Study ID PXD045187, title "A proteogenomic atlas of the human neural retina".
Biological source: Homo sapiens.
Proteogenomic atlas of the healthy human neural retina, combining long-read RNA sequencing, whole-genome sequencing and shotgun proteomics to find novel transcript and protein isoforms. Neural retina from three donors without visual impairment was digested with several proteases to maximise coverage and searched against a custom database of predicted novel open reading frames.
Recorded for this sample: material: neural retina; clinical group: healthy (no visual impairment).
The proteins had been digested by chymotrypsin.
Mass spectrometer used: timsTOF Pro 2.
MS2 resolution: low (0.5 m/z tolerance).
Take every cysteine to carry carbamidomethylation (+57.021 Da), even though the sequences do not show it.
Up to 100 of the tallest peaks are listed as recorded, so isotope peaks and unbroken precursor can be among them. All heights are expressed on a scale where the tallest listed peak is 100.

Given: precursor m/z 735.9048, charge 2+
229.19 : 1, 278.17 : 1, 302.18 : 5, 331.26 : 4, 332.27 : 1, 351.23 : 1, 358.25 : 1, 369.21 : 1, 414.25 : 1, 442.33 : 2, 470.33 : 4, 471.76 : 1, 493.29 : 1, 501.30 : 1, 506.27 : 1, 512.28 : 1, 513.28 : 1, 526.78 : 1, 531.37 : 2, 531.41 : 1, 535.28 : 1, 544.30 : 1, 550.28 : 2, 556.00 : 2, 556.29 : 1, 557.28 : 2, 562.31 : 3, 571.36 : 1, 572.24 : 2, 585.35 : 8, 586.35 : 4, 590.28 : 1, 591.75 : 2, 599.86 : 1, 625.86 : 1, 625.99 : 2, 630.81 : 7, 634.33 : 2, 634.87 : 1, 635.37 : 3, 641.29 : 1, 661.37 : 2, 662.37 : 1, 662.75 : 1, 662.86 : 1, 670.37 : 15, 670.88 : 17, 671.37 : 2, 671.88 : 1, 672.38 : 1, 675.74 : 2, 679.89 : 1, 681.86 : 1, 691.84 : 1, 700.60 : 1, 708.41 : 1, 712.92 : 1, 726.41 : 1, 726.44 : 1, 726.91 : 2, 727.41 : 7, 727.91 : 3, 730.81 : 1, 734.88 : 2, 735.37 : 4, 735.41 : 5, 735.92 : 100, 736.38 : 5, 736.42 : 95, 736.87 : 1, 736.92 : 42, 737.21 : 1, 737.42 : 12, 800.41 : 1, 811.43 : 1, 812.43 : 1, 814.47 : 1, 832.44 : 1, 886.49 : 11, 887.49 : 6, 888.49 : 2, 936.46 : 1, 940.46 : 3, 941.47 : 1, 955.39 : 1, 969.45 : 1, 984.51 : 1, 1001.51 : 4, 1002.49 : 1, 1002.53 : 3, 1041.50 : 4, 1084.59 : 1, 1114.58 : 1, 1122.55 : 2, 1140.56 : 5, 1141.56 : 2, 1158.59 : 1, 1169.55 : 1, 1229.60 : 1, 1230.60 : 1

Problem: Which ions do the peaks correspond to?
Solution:
m/z 331.26: y3+
m/z 531.37: y5+
m/z 886.49: y8+
m/z 1001.51: y9+
m/z 501.30: y9++
m/z 1114.58: y10+
m/z 1229.60: y11+
m/z 470.33: b4+
m/z 585.35: b5+
m/z 811.43: b7+
m/z 940.46: b8+
m/z 1041.50: b9+
m/z 1140.56: b10+
m/z 670.37: b12++
m/z 984.51: y9-NH3+
m/z 1122.55: b10-H2O+
m/z 442.33: a4+
m/z 557.28: a5+
m/z 726.91: parent-H2O++
m/z 586.35: b5+ iso1
m/z 887.49: y8+ iso1
m/z 941.47: b8+ iso1
m/z 1002.49: y9+ iso1
m/z 1141.56: b10+ iso1

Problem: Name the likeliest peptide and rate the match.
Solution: KIDIDPEETVKAL [confident, 99%]

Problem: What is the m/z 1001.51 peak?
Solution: The signal at m/z 1001.51 is annotated y9+: the last 9 residues (DPEETVKAL), charge 1+.

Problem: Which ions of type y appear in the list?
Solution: y3, y5, y8, y9, y10 and y11.